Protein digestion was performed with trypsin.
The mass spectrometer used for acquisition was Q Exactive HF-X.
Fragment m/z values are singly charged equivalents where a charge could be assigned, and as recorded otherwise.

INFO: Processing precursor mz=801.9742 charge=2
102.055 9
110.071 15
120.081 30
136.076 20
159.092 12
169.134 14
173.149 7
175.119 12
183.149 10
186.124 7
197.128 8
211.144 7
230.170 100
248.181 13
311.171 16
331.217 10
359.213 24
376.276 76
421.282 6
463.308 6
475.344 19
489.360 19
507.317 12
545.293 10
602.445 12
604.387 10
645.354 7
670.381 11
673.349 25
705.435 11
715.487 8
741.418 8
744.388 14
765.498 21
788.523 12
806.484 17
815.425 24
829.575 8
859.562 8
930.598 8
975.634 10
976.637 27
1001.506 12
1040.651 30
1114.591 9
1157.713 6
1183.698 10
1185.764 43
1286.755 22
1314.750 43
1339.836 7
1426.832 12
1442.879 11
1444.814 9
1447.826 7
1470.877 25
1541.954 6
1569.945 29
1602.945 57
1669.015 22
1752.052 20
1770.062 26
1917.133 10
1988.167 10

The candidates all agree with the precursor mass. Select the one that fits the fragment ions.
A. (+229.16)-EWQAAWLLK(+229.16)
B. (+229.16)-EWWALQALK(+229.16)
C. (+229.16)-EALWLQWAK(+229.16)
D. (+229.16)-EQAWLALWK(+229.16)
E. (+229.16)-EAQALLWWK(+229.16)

Choose A, (+229.16)-EWQAAWLLK(+229.16). A count of matched b and y ions gives 13 for A, 5 for B, 2 for C, 4 for D and 2 for E.

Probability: 99%
Labelled peaks: 102.055 Imm-E, 159.092 Imm-W, 230.170 whole tag, 331.217 a1, 359.213 b1, 376.276 y1, 489.360 y2, 545.293 b2, 602.445 y3, 645.354 a3, 673.349 b3, 744.388 b4, 788.523 y4, 815.425 b5, 859.562 y5, 930.598 y6, 1001.506 b6, 1114.591 b7, 1602.945 parent